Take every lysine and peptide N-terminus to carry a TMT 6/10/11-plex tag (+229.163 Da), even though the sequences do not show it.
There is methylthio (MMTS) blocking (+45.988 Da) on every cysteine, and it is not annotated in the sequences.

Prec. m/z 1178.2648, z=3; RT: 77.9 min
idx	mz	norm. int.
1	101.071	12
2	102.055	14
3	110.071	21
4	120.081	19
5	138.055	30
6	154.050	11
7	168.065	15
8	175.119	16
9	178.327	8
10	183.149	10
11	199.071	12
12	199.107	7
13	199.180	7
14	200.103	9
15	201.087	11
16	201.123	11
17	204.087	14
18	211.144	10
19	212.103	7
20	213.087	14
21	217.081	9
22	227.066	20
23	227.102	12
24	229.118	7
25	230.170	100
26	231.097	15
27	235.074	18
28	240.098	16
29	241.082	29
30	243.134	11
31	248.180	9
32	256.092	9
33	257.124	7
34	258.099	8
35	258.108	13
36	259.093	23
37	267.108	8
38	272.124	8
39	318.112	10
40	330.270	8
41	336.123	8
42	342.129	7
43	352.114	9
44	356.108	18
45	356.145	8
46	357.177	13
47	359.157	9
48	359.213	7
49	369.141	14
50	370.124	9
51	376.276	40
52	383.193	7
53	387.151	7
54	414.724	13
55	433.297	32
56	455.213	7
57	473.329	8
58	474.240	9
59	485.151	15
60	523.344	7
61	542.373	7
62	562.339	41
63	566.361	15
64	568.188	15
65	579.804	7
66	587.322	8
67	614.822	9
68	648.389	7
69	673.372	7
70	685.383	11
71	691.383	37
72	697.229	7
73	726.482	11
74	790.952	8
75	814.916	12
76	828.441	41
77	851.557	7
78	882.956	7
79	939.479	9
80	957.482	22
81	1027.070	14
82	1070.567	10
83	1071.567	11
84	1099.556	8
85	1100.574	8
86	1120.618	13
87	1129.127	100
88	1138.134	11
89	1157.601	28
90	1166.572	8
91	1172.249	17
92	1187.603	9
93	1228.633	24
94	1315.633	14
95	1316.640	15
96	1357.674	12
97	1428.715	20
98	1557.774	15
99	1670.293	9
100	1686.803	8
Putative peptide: VEQEKCELQAALEEAEASLEHEEGK [50%]; or VEQEKCEIQAALEEAEASLEHEEGK [50%]
The I/L forms fit the peaks equally well.
Annotated peaks under the best match: 101.071 (immonium Q); 102.055 (immonium E); 110.071 (immonium H); 230.170 (intact tag); 272.124 (internal AEA); 359.157 (internal AEAS); 369.141 (internal EQE-H2O); 376.276 (y1); 387.151 (internal EQE); 414.724 (y5 2+); 433.297 (y2); 562.339 (y3); 614.822 (y9 2+); 673.372 (y4-H2O); 691.383 (y4); 828.441 (y5); 939.479 (y6-H2O); 957.482 (y6); 1070.567 (y7); 1071.567 (y7 13C); 1157.601 (y8); 1172.249 (precursor-H2O 3+); 1228.633 (y9); 1357.674 (y10); 1428.715 (y11); 1686.803 (y13)

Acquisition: The sample derives from Mus musculus. Protease: trypsin. Instrument: Orbitrap Fusion Lumos.